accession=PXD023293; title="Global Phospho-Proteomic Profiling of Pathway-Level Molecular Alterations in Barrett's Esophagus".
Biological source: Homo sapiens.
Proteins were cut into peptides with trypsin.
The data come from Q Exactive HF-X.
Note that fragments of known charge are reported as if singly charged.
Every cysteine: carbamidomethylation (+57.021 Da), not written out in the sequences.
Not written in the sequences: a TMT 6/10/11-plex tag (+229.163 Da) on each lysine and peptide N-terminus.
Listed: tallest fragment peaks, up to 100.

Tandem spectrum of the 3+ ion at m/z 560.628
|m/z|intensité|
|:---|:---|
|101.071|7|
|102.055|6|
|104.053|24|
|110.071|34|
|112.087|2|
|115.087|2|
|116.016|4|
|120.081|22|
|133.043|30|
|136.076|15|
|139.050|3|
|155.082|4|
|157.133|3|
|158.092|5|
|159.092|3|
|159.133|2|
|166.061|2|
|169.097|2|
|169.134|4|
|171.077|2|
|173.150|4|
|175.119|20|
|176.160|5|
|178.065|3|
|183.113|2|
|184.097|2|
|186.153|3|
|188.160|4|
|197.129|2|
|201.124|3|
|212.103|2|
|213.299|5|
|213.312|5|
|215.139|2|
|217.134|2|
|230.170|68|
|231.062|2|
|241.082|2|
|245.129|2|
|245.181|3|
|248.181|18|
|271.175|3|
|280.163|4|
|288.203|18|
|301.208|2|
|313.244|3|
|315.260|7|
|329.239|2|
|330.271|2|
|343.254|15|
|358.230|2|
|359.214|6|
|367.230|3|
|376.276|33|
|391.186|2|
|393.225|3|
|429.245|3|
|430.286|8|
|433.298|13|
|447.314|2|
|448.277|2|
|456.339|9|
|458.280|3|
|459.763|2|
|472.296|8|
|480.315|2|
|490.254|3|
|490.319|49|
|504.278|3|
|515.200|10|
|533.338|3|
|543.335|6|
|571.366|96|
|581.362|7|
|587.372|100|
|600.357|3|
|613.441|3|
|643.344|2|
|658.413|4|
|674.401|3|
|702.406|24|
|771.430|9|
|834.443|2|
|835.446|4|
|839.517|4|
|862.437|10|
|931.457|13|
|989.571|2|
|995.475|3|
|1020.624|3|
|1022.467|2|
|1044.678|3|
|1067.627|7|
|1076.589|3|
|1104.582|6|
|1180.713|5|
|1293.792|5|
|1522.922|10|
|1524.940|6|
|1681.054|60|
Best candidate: ILDMCCAPGGK, probability 99%
PTMs: only the fixed ones; Elemental formula: C65[13C]8H124N16[15N]2O20S3; Share of listed intensity explained: 51%; Backbone bonds with an ion: 10 of 10; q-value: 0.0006; Order not fixed by the main ion series: none
Ions assigned:
104.053: Imm-M
133.043: Imm-C(cam)
155.082: internal PG
169.097: internal AP
212.103: internal PGG
230.170: tag ion
315.260: a1
343.254: b1
376.276: y1
433.298: y2
456.339: b2
490.319: y3
571.366: b3
587.372: y4
658.413: y5
702.406: b4
834.443: a5
862.437: b5
1022.467: b6